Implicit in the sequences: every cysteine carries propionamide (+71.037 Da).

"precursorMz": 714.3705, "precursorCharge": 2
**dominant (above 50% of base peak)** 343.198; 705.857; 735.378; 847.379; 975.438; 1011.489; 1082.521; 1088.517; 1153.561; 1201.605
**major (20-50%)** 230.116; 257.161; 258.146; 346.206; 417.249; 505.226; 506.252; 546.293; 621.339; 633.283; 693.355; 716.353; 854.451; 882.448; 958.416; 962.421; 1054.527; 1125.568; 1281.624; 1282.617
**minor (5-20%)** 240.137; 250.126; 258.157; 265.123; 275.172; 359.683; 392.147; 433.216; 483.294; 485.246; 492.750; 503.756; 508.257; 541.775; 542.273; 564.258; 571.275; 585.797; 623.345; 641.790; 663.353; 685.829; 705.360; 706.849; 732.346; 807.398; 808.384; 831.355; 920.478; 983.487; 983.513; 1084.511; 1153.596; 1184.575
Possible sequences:
* SRYTLNFEAAQK | firm
Mass error: +4.2 ppm
Share of listed intensity explained: 55%
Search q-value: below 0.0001
Protein match: Versican core protein (VCAN, P13611)
Species: Homo sapiens
Peptide ends: one end was not made by the enzyme
Order taken from the database: S1-R2, Y3-T4
Peak assignments:
275.172: y2
346.206: y3
417.249: y4
546.293: y5
693.355: y6
807.398: y7
920.478: y8
1184.575: y10
508.257: b4
621.339: b5
735.378: b6
882.448: b7
1011.489: b8
506.252: b8^2
1082.521: b9
541.775: b9^2
1153.561: b10
1281.624: b11
257.161: y2-H2O
258.146: y2-NH3
359.683: b6-NH3^2
433.216: b7-NH3^2
854.451: a7
1054.527: a9
1125.568: a10
705.360: prec-H2O^2
705.857: prec-NH3^2
542.273: b9^2 M+1
1282.617: b11 M+1

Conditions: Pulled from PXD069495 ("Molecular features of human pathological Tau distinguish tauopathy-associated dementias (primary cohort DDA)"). The sample was taken from Homo sapiens. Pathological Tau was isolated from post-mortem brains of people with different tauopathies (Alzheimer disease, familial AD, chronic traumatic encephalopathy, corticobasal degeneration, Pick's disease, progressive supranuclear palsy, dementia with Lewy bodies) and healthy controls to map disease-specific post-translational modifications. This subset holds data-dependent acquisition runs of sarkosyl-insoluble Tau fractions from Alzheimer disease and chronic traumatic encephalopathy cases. Conditions of this sample: material: cerebral cortex; clinical group: Alzheimer disease; extract: sarkosyl-insoluble fraction. For digestion, trypsin was used. Mass spectrometer: timsTOF Pro.